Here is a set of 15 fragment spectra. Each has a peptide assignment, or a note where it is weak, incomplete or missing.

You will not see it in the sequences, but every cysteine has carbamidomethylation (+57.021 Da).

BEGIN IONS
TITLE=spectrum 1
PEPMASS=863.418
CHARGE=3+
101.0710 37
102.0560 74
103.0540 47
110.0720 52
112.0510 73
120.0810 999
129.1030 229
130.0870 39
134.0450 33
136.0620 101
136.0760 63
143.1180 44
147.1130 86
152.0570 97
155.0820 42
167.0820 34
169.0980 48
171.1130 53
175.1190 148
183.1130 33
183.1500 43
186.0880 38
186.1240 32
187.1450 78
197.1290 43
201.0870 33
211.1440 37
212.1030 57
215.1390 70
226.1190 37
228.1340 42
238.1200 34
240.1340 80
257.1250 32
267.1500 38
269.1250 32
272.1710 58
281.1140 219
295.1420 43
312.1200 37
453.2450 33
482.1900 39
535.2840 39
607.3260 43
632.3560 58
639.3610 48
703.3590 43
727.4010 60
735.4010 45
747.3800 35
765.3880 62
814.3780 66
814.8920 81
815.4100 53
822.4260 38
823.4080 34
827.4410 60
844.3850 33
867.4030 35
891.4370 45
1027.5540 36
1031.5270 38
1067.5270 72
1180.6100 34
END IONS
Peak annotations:
y1 +R	175.1190
y5	535.2840
y7 +TV	735.4010
y8 +S	822.4260
y11 +GST	1067.5270
y12 +L	1180.6100
b7	815.4100
y9-18(2+)	453.2450
a1	101.0710
imm E	102.0560
Call: QLSERNSS[Phospho]PNLTLGSTSTVTSTAR with an M+1 precursor
Match confidence: 65%
Other contenders: QLSERNSSPNLT[Phospho]LGSTSTVTSTAR with an M+1 precursor (confidence 15%)
Same sequence; the site is what is uncertain.

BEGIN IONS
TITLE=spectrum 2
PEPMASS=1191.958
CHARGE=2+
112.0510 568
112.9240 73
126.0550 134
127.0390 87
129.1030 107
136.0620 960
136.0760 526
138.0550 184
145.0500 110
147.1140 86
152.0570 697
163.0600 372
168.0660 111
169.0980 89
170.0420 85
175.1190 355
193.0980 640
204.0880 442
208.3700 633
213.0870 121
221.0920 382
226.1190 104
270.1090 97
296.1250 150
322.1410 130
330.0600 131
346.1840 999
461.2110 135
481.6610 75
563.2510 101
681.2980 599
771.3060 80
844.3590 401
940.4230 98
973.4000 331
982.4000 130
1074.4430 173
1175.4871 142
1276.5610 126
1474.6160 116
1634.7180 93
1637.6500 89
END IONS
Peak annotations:
y1 +R	175.1190
y3 +GN	346.1840
y4 +D	461.2110
y6 +GY	681.2980
y7 +Y	844.3590
y8 +E	973.4000
y9 +T	1074.4430
y10 +T	1175.4871
b2 +GY	221.0920
b3 +T	322.1410
y13-98	1474.6160
y18-98(2+)	982.4000
a2	193.0980
int. PD	213.0870
int. PDG	270.1090
imm Y	136.0760
Call: GYTPDGGYS[Phospho]ETTTEYGYDGNR
Match confidence: 95%

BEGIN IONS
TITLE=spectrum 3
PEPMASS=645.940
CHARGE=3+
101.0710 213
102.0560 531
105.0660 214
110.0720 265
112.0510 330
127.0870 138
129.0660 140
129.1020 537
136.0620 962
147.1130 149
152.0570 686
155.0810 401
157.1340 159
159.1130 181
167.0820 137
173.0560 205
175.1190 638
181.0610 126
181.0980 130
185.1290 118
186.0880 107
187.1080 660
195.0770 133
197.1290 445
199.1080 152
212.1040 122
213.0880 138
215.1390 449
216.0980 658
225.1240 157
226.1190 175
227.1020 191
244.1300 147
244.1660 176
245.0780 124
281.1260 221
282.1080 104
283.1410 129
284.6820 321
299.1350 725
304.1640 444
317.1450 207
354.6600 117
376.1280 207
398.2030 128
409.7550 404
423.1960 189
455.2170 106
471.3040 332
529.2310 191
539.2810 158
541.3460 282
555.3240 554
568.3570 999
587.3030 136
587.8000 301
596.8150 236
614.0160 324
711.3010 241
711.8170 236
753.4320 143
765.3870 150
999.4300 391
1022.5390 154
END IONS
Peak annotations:
y1 +R	175.1190
y2 +E	304.1640
y8	999.4300
b2 +SQ	216.0980
b3 +T	317.1450
y4-18	529.2310
b3-18	299.1350
b4-18	398.2030
int. GAG	186.0880
int. PGA	226.1190
int. PGAG	283.1410
imm Q	101.0710
imm E	102.0560
imm H	110.0720
Call: SQTVPGAGS[Phospho]APMSHQDER with an M+1 precursor
Match confidence: 50%
Other contenders: SQT[Phospho]VPGAGSAPMSHQDER with an M+1 precursor (confidence 30%)
Same sequence; the site is what is uncertain.

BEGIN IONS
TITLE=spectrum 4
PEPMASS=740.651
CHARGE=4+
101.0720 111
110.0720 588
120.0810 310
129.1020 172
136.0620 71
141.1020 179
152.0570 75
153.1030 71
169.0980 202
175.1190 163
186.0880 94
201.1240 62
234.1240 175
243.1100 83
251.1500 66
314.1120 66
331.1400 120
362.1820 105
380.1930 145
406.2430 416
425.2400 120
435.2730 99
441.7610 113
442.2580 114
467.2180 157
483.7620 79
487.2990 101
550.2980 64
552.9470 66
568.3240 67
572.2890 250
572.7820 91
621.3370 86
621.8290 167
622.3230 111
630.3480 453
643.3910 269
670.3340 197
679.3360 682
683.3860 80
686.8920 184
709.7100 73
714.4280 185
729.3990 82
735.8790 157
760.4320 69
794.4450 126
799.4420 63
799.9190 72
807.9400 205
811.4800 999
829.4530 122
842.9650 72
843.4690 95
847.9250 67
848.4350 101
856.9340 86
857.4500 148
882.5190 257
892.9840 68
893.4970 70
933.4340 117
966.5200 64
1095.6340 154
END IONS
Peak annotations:
b3 +ERR	442.2580
b8	933.4340
b8(2+)	467.2180
b10(2+) +PL	572.2890
b11(2+) +V	621.8290
b12(2+) +D	679.3360
b13(2+) +I	735.8790
b14(2+) +Q	799.9190
b16(2+) +GG	856.9340
y1-18	129.1020
b12-98(2+)	630.3480
b12-18(2+)	670.3340
b13-98(2+)	686.8920
b16-98(2+)	807.9400
b16-18(2+)	847.9250
b18-98(2+)	892.9840
int. QGG	243.1100
int. PLVD	425.2400
int. PAGVSR	568.3240
imm Q	101.0720
imm H	110.0720
Call: ERRPS[Phospho]VGAPLVDIQGGVAPAGVSRPKHK with an M+1 precursor
Match confidence: 90%

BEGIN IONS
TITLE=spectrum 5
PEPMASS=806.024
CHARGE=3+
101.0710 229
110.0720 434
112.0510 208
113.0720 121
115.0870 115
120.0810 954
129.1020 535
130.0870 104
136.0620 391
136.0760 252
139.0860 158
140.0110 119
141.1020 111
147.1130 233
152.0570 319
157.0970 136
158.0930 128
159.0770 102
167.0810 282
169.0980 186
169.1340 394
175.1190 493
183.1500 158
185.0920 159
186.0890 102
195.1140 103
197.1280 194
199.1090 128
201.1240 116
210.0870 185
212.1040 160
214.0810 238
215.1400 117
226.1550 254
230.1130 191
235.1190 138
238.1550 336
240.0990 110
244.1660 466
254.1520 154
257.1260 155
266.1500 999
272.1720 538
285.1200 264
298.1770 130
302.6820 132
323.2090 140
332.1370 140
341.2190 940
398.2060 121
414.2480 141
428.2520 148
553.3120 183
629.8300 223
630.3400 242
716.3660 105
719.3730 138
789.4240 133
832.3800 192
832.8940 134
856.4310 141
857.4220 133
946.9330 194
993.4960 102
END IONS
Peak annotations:
y1 +K	147.1130
y2 +P	244.1660
y3 +P	341.2190
y4 +S	428.2520
y7 +GSF	719.3730
y8 +H	856.4310
y9 +H	993.4960
y16(2+)	832.3800
y18(2+) +TQ	946.9330
b2 +AS	159.0770
y1-18	129.1020
y1-17	130.0870
y2-18	226.1550
y3-18	323.2090
int. PVT	298.1770
imm Q	101.0710
imm H	110.0720
imm F	120.0810
Call: ASS[Phospho]PVTQGQGQGNEHHGSFSPPK with an M+2 precursor
Match confidence: 85%

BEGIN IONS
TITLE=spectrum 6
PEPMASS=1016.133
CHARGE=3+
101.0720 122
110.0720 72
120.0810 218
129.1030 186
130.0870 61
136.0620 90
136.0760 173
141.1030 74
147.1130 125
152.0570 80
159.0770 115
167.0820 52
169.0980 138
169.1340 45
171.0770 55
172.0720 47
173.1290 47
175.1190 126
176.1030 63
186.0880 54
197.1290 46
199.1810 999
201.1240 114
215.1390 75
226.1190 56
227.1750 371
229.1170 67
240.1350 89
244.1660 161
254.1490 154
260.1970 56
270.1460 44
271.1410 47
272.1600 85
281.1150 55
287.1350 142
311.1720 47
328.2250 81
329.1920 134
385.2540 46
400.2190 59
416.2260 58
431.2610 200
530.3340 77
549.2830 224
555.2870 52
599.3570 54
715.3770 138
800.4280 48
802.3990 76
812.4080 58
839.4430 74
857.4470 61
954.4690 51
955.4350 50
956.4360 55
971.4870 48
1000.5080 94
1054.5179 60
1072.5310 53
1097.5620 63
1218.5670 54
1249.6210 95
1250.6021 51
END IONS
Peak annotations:
y1 +K	147.1130
y2 +I	260.1970
y4 +GN	431.2610
y5 +V	530.3340
y10	955.4350
b2 +LI	227.1750
b3 +T	328.2250
y1-18	129.1030
y1-17	130.0870
y6-98	599.3570
y9-98	800.4280
y10-98	857.4470
y12-98	1072.5310
b10-17	971.4870
a2	199.1810
int. GGG	172.0720
int. ITG-18	254.1490
int. VGN	271.1410
int. ITG	272.1600
int. TGQ	287.1350
int. ITGQ	400.2190
imm Q	101.0720
imm H	110.0720
imm Y	136.0760
y10 iso1	956.4360
Call: LITGQSSGLMGHGGPTSMYTNGGGSS[Phospho]VGNIK with an M+1 precursor
Match confidence: 70%
Other contenders: LITGQSSGLMGHGGPTSMYTNGGGS[Phospho]SVGNIK with an M+1 precursor (confidence 20%)
Same sequence; the site is what is uncertain.

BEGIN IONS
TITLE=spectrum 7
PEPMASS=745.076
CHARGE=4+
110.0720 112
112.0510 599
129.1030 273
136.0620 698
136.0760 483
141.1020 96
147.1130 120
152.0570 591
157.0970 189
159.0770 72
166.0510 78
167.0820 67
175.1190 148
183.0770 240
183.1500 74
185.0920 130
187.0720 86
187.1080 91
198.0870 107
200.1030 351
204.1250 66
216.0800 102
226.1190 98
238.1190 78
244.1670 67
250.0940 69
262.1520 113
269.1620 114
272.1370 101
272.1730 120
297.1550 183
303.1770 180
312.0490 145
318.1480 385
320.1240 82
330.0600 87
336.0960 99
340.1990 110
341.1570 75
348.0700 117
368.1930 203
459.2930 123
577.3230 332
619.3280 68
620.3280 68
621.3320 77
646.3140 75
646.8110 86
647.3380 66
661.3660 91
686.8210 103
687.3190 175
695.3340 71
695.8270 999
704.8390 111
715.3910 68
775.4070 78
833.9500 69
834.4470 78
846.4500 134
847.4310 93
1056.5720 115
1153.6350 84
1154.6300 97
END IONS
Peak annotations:
y1 +K	147.1130
y6	661.3660
y7 +N	775.4070
y8 +A	846.4500
y10 +PI	1056.5720
y11 +P	1153.6350
y11(2+)	577.3230
b2 +AQ	200.1030
y1-18	129.1030
b2-17	183.0770
y11 iso1	1154.6300
Call: AQETTRDGSDS[Phospho]PSGSVS[Phospho]PPIANGTNNKK with an M+2 precursor
Match confidence: 15%
Other contenders: AQETTRDGS[Phospho]DS[Phospho]PSGSVSPPIANGTNNKK with an M+2 precursor (confidence 15%); AQET[Phospho]TRDGSDS[Phospho]PSGSVSPPIANGTNNKK with an M+2 precursor (confidence 15%); AQETT[Phospho]RDGSDS[Phospho]PSGSVSPPIANGTNNKK with an M+2 precursor (confidence 10%)
Same sequence; the site is what is uncertain.

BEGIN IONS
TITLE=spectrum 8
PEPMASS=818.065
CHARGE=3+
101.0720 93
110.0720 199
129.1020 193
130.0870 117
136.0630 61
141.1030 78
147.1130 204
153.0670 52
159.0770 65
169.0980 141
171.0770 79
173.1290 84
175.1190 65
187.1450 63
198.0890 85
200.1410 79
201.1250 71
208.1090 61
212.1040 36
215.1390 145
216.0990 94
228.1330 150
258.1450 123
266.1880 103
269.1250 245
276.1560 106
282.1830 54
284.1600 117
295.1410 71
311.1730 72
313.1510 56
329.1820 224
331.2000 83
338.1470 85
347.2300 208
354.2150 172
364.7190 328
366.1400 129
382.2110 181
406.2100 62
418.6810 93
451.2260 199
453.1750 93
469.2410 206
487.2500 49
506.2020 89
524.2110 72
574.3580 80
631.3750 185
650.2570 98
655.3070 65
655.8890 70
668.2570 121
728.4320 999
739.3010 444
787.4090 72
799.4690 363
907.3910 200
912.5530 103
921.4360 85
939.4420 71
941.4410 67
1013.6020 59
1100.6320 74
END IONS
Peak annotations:
y1 +K	147.1130
y3 +SI	347.2300
y6 +GGI	574.3580
y7 +G	631.3750
y8 +P	728.4320
y8(2+)	364.7190
y9 +A	799.4690
y10 +L	912.5530
y11 +T	1013.6020
y12 +S	1100.6320
b3 +GGI	228.1330
b4 +T	329.1820
b6 +GT	487.2500
y1-18	129.1020
y1-17	130.0870
b4-18	311.1730
b6-18	469.2410
b8-18	655.3070
b11-98	941.4410
a3	200.1410
int. AP-28	141.1030
int. TG	159.0770
int. AP	169.0980
int. IS-28	173.1290
int. IT-28	187.1450
int. SQ-18	198.0890
int. IS	201.1250
int. PGG	212.1040
int. IT	215.1390
int. SQ	216.0990
int. GIS	258.1450
int. PGGG	269.1250
int. LAP	282.1830
int. PSQ-18	295.1410
int. PSQ	313.1510
int. PGGGI	382.2110
imm Q	101.0720
Call: GGITGTGEGQT[Phospho]PSQSTLAPGGGISIK with an M+1 precursor
Match confidence: 75%
Other contenders: GGITGTGEGQTPS[Phospho]QSTLAPGGGISIK with an M+1 precursor (confidence 20%)
Same sequence; the site is what is uncertain.

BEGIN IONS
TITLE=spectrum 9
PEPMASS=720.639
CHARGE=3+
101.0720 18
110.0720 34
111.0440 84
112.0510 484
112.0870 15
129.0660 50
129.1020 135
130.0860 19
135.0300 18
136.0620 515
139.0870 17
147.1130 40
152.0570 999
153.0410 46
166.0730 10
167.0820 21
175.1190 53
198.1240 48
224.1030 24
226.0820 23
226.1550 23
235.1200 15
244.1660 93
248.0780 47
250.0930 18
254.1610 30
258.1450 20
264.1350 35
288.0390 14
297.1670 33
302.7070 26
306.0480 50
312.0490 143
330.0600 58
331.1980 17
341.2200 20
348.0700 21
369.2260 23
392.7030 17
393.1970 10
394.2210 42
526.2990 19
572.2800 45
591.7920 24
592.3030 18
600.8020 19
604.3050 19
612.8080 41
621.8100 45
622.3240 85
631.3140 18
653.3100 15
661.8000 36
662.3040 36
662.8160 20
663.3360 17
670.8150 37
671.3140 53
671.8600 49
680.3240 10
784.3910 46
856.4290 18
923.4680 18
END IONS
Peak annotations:
y1 +K	147.1130
y2 +P	244.1660
y3 +S	331.1980
y9	784.3910
y9(2+)	392.7030
y1-18	129.1020
y1-17	130.0860
y2-18	226.1550
Call: SSSKS[Phospho]PS[Phospho]PEKEAPGNGGASPK with an M+1 precursor
Match confidence: 15%
Other contenders: S[Phospho]SSKS[Phospho]PSPEKEAPGNGGASPK with an M+1 precursor (confidence 10%); S[Phospho]SSKSPS[Phospho]PEKEAPGNGGASPK with an M+1 precursor (confidence 10%)
Same sequence; the site is what is uncertain.

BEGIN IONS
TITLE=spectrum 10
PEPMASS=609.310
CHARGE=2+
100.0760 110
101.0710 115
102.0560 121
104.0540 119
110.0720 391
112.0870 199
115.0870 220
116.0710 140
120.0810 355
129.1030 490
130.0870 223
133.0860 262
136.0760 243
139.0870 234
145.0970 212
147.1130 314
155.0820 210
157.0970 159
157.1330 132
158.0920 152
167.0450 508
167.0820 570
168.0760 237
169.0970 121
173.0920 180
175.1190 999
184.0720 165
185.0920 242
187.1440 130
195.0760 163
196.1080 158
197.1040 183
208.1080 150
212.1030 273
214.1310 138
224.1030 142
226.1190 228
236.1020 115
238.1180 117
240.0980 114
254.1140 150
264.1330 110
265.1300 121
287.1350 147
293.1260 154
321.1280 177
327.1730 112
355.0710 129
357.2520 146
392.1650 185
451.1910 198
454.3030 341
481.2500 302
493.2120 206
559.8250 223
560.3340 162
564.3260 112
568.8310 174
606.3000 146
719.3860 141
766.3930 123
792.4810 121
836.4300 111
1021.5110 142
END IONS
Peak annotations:
y1 +K	147.1130
y3 +PL	357.2520
y4 +P	454.3030
b2 +GR	214.1310
y1-18	129.1030
y1-17	130.0870
b2-17	197.1040
b5-98	481.2500
parent-98(2+)	559.8250
imm R-17	112.0870
Call: GRPST[Phospho]PSPPLK with an M+1 precursor
Match confidence: 45%
Other contenders: GRPSTPS[Phospho]PPLK with an M+1 precursor (confidence 25%); GRPS[Phospho]TPSPPLK with an M+1 precursor (confidence 15%)
Same sequence; the site is what is uncertain.

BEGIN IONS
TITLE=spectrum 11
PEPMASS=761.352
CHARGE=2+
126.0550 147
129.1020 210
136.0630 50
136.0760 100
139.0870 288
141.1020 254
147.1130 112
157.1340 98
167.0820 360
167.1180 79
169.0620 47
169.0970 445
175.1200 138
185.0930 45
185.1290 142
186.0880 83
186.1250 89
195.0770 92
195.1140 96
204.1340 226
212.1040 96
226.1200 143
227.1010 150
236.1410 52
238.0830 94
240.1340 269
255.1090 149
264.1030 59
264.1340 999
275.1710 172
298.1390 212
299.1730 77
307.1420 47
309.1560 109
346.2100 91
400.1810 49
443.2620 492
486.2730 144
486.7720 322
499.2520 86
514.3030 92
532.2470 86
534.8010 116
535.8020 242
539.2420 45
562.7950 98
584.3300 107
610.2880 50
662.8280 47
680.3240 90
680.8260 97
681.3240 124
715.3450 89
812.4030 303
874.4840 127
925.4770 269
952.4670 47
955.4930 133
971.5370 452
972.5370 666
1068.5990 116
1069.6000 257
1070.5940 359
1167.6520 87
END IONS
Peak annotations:
y1 +K	147.1130
y2 +G	204.1340
y3 +A	275.1710
y4 +A	346.2100
y5 +P	443.2620
y6 +A	514.3030
y1-18	129.1020
y2-18	186.1250
y11-98	955.4930
b3-18	212.1040
Call: ASAAPAAS[Phospho]TEAAPAAGK
Match confidence: 60%
Other contenders: ASAAPAAST[Phospho]EAAPAAGK (confidence 30%)
Same sequence; the site is what is uncertain.

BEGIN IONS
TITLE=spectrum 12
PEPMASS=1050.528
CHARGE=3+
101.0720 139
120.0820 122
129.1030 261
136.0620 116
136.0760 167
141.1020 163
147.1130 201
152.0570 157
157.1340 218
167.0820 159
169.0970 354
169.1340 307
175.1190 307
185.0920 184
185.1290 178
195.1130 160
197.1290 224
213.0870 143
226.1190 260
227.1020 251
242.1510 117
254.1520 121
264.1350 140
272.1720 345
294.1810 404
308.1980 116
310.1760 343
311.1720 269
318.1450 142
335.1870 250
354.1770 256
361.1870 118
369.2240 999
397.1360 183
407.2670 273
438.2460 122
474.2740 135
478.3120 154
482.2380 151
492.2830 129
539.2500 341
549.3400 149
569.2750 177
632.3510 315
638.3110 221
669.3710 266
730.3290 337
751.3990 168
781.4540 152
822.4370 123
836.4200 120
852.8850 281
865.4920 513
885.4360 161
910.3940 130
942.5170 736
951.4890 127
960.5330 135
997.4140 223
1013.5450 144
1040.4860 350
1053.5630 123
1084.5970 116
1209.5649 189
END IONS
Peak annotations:
y1 +R	175.1190
y2 +P	272.1720
y3 +P	369.2240
y6 +PPS[Phospho]	730.3290
y9 +PVN	1040.4860
b8	910.3940
b9 +S	997.4140
y4-98	438.2460
y6-98	632.3510
y9-98	942.5170
y10-98	1013.5450
y11-98	1084.5970
y16-98(2+)	781.4540
int. PPV	294.1810
int. PPL	308.1980
int. PVN	311.1720
int. PQQ	354.1770
int. PPVL	407.2670
int. PQQQ	482.2380
int. PPLPS	492.2830
int. PPVLAA	549.3400
imm Q	101.0720
Call: SDPEPQQQSPPLPSPPVLAAAPVNPPS[Phospho]PPR with an M+2 precursor
Match confidence: 90%

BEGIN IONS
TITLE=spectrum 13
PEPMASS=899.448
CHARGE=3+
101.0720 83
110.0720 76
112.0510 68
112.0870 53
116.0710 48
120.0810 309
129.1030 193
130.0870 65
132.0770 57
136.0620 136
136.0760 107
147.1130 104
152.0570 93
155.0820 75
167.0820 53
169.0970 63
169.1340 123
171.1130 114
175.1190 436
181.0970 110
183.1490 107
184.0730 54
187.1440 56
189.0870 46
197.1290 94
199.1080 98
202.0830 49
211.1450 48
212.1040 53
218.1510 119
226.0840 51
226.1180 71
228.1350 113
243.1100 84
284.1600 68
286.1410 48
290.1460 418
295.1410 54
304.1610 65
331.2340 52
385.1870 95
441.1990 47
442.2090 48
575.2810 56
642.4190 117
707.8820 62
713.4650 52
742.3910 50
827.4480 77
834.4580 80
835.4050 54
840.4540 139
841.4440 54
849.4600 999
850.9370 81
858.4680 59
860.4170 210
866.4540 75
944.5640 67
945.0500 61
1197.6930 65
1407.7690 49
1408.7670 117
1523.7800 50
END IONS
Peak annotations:
y1 +K	147.1130
y2 +A	218.1510
y3 +L	331.2340
y6 +PTL	642.4190
y12	1197.6930
b2 +ST	189.0870
y1-18	129.1030
y1-17	130.0870
y17-17(2+)	860.4170
b3-18	284.1600
imm Q	101.0720
imm F	120.0810
Call: STINMSNPLGPGFT[Phospho]PTSAQAPTLLAK with an M+2 precursor
Match confidence: 55%
Other contenders: STINMS[Phospho]NPLGPGFTPTSAQAPTLLAK with an M+2 precursor (confidence 15%); STINMSNPLGPGFTPTS[Phospho]AQAPTLLAK with an M+2 precursor (confidence 5%)
Same sequence; the site is what is uncertain.

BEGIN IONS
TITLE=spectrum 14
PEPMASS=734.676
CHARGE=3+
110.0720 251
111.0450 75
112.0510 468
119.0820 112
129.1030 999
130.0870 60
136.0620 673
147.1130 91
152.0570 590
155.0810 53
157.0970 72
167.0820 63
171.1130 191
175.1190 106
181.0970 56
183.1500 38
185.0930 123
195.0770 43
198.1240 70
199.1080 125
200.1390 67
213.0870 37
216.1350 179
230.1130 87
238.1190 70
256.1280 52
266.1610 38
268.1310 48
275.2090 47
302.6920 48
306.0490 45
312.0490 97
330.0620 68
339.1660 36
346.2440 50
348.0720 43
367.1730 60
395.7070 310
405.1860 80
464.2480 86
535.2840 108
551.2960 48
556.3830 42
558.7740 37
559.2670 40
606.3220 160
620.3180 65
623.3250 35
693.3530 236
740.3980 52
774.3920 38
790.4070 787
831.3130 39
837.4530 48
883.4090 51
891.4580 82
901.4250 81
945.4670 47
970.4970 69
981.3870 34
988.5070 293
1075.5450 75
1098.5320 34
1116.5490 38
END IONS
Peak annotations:
y1 +R	175.1190
y4 +STT	464.2480
y5 +A	535.2840
y6 +A	606.3220
y7 +S	693.3530
y8 +P	790.4070
y8(2+)	395.7070
y9 +T	891.4580
y10 +P	988.5070
y11 +S	1075.5450
b2 +SK	216.1350
b3(2+) +P	157.0970
b5 +TH	551.2960
y10-18	970.4970
b2-18	198.1240
b2-17	199.1080
b6-98	620.3180
b8-98	774.3920
b12-98	1116.5490
b12-98(2+)	558.7740
int. SAA	230.1130
int. PSA-18	238.1190
int. PSA	256.1280
int. PGPS	339.1660
imm H	110.0720
Call: SKPTHS[Phospho]PGPSASPTPSAASTTR
Match confidence: 85%
Other contenders: SKPTHSPGPS[Phospho]ASPTPSAASTTR (confidence 5%); SKPTHSPGPSAS[Phospho]PTPSAASTTR (confidence 5%)
Same sequence; the site is what is uncertain.

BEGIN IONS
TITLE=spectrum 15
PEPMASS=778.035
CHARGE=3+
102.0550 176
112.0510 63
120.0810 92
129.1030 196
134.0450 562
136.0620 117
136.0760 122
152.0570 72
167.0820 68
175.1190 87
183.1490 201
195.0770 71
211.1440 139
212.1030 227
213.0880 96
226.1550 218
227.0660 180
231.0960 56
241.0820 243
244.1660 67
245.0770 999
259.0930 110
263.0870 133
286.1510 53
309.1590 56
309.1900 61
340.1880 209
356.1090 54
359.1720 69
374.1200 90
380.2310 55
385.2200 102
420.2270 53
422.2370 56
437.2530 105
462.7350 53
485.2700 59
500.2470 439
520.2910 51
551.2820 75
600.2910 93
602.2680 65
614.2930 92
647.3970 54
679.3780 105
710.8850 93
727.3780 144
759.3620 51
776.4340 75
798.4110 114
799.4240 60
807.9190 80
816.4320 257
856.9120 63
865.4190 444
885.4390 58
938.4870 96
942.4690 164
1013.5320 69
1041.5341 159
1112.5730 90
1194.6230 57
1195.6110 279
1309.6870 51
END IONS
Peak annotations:
y1 +D	134.0450
y2 +E	263.0870
y5 +PLE	602.2680
b2 +RE	286.1510
b3 +V	385.2200
b4 +N[Deamidated]	500.2470
b6 +GG	614.2930
b7 +L	727.3780
b8 +A	798.4110
b17(2+)	865.4190
y2-18	245.0770
y3-18	374.1200
b10-98(2+)	462.7350
b13-98	1195.6110
b15-98(2+)	710.8850
b17-98(2+)	816.4320
b17-17(2+)	856.9120
int. PL-28	183.1490
int. PL	211.1440
int. PN	212.1030
int. PK	226.1550
int. EE-28	231.0960
int. EE-18	241.0820
int. EE	259.0930
int. PNP	309.1590
int. PLE	340.1880
int. PNPL	422.2370
int. PKPN	437.2530
int. PNPLE	551.2820
imm E	102.0550
Call: REVN[Deamidated]GGLAS[Phospho]GVATPKPNPLEED with an M+1 precursor
Match confidence: 80%

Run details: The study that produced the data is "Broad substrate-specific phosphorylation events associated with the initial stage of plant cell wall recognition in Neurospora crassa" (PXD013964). Sample: Neurospora crassa. Enzyme used for proteolysis: trypsin. Mass spectrometer: Q Exactive.